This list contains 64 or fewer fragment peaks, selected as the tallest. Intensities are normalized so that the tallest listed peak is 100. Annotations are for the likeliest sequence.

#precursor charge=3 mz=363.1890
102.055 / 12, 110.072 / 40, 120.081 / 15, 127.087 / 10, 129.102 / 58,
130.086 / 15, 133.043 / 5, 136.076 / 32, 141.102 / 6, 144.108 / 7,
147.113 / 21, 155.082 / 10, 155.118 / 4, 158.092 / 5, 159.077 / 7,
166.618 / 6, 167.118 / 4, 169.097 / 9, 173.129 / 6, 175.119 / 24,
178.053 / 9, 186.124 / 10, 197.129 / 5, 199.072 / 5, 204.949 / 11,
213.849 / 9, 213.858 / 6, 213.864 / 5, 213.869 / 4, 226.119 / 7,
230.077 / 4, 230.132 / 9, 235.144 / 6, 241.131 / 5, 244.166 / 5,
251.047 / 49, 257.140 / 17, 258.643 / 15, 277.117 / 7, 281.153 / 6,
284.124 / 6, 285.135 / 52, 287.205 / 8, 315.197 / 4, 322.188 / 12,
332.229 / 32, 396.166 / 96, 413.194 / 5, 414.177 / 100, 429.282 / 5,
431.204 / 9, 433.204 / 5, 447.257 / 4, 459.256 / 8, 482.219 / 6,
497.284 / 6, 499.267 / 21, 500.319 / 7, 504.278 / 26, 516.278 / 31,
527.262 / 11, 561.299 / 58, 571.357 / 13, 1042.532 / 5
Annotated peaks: 147.113 y1 +K | 332.229 y2 +K(+57.02) | 166.618 y2²⁺ | 447.257 y3 +D | 504.278 y4 +G | 561.299 y5 +G | 281.153 y5²⁺ | 285.135 b2 +HF | 414.177 b3 +E | 527.262 b4 +I | 129.102 y1-H2O | 130.086 y1-NH3 | 396.166 b3-H2O | 257.140 a2 | 499.267 a4 | 230.077 int(GGD) | 277.117 int(FE) | 102.055 imm(E) | 110.072 imm(H) | 120.081 imm(F)
Call: HFEIGGDK(+57.02)K [0.90]
PTMs: carbamidomethylation on K8 | Elemental formula: C48H74N14O15 | Calculated mass: 1086.5458 Da | Mass error: -0.6 ppm | Matched intensity: 59% | Cleavages seen: 7 of 8 | Measured neutral mass: 1086.545 Da

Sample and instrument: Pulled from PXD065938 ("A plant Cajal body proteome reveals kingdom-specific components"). The sample originates from Nicotiana benthamiana. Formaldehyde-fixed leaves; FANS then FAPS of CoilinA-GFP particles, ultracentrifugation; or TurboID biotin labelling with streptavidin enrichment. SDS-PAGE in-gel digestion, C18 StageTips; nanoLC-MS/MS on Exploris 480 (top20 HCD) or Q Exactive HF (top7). The sample: material: leaf; extract: streptavidin-enriched biotinylated proteins; treatment: biotin labelling; method: Q Exactive HF, top7; pooled peak list. The digestion used trypsin. Note that fragments of known charge are reported as if singly charged.